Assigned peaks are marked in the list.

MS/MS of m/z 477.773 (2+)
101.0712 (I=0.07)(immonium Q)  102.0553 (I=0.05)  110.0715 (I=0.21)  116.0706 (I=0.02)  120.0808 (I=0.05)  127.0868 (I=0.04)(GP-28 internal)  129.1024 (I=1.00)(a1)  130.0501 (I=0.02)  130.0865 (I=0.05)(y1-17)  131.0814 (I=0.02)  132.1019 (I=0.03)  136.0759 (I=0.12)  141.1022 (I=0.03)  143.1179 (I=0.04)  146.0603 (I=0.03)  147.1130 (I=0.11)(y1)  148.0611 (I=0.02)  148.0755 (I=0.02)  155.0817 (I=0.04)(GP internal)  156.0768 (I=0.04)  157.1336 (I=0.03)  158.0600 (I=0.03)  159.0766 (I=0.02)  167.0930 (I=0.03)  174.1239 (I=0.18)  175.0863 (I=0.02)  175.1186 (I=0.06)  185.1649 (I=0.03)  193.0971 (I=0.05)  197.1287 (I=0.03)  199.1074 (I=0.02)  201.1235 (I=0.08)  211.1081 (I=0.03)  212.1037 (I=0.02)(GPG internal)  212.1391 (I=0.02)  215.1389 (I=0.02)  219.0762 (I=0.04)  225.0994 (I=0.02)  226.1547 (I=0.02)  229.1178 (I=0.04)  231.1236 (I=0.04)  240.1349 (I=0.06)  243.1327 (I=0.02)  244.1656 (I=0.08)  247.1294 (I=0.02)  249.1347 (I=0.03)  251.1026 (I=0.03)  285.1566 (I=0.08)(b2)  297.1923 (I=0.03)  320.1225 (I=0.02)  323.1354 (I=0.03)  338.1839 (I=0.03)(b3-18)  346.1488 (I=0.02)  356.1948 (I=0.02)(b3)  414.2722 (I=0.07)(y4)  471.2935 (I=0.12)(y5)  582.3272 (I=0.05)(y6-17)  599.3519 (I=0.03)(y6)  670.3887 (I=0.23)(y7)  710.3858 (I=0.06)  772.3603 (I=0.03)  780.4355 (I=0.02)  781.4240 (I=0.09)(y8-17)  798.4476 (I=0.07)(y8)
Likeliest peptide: [+57.0215]-VQAQGPGLK
Chance of being right: 0.90
Other candidates: none in contention
Mods: carbamidomethylation on the N-terminus
Formula: C41H71N13O13
Backbone bonds with an ion: 6 of 8
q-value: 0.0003
From protein: Filamin-B (FLNB, O75369)
Position in protein: 1331-1339
Taxon: Homo sapiens
Observed mass: 953.531 Da
Residues the ladder does not order: P6-L8

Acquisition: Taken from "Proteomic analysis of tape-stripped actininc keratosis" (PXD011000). The sample comes from Homo sapiens. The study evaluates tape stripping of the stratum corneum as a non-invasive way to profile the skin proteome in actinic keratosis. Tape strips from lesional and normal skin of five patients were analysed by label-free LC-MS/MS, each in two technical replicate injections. The sample: material: skin stratum corneum (tape strip); clinical group: actinic keratosis lesion. The peptides result from digestion with trypsin. How were the spectra acquired? On Q Exactive, using HCD.